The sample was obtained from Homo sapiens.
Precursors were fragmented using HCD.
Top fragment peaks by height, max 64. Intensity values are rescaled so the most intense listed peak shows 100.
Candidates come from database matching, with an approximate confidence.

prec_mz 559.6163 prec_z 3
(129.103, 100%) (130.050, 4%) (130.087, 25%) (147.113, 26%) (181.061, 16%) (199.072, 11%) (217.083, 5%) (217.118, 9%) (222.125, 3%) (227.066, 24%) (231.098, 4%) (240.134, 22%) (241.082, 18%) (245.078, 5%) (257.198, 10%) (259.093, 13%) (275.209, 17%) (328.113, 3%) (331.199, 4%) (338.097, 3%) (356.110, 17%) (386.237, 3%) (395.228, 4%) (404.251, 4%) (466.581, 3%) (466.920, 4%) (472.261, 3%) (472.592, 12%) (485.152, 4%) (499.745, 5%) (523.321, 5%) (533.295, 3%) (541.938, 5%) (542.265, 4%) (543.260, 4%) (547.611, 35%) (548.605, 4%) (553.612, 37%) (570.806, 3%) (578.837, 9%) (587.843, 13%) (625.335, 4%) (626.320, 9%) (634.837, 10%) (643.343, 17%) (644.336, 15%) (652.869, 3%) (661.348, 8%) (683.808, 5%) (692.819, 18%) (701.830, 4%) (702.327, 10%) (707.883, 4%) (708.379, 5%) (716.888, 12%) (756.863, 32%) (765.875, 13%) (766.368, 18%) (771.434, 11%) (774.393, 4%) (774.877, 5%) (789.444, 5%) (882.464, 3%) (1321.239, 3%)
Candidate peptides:
#1 EDEEEKKKQEEKK (high)
Calculated monoisotopic mass: 1675.8265 Da | Bonds covered: 10 of 12 | Order not shown by the fragments: none
Assignments:
- 129.103: y1-18
- 130.087: y1-17
- 147.113: y1
- 217.083: a2
- 227.066: b2-18
- 231.098: int EE-28
- 241.082: int EE-18
- 245.078: b2
- 257.198: y2-18
- 259.093: int EE
- 275.209: y2
- 356.110: b3-18
- 386.237: y3-18
- 395.228: y6^2
- 404.251: y3
- 485.152: b4-18
- 499.745: b8-18^2
- 523.321: y8^2
- 533.295: y4
- 553.612: precursor-18^3
- 578.837: y9-18^2
- 587.843: y9^2
- 643.343: y5-18
- 644.336: y5-17
- 661.348: y5
- 692.819: b11-18^2
- 701.830: b11^2
- 707.883: y11-18^2
- 708.379: y11-17^2
- 716.888: y11^2
- 756.863: b12-18^2
- 765.875: b12^2
- 771.434: y6-18
- 774.393: y12^2
- 789.444: y6